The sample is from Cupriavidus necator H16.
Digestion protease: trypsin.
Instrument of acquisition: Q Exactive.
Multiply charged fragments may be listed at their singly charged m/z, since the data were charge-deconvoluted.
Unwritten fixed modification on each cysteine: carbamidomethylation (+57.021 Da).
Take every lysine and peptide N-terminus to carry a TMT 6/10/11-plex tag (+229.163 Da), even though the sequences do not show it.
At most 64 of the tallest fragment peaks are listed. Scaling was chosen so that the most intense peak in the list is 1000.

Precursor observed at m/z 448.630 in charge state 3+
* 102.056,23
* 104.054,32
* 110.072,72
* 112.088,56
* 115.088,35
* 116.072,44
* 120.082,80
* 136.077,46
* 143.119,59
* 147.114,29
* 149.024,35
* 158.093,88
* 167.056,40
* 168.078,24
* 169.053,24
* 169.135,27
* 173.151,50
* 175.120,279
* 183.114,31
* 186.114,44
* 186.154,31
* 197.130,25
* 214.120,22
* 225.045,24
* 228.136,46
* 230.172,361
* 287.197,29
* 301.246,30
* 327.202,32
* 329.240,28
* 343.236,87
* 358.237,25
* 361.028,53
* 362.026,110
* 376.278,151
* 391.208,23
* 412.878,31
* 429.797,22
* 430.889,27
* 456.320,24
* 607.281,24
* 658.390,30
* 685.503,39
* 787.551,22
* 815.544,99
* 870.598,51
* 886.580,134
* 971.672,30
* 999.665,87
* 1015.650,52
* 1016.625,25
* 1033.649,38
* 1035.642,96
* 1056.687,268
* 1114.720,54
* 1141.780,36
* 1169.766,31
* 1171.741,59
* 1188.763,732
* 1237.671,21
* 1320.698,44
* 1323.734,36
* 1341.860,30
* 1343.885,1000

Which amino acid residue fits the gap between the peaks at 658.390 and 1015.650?
The interval measures 357.260 and matches lysine (K) with a TMT 6/10/11-plex tag, residue mass 357.258.

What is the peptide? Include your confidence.
VKEALGLR (very strong, 99%)

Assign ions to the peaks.
102.056: immonium E
112.088: immonium R-NH3
158.093: y1-NH3
175.120: y1
230.172: cleaved tag
301.246: a1
329.240: b1
658.390: y6
787.551: a3
815.544: b3
886.580: b4
971.672: a5
999.665: b5
1015.650: y7
1056.687: b6
1141.780: a7
1169.766: b7
1343.885: p